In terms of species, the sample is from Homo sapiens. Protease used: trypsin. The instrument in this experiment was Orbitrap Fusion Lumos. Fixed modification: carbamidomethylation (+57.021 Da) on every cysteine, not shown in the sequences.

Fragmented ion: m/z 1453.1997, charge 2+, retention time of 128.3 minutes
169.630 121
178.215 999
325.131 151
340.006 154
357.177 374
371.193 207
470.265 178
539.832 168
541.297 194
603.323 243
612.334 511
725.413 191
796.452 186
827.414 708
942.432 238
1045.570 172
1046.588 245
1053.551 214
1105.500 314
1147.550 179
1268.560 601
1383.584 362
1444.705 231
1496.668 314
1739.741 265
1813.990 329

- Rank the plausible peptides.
  VEQIAAIAQELNELDYYDSHNVNTR [secure]

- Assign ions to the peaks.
  603.32: y5
827.41: y7
942.43: y8
1105.50: y9
1268.56: y10
1383.58: y11
1496.67: y12
1739.74: y14
1147.55: y19 2+
357.18: b3
470.27: b4
541.30: b5
612.33: b6
725.41: b7
796.45: b8
1053.55: b10
1444.71: precursor-NH3 2+
371.19: internal EQI

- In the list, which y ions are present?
  y5, y7, y8, y9, y10, y11, y12, y14 and y19.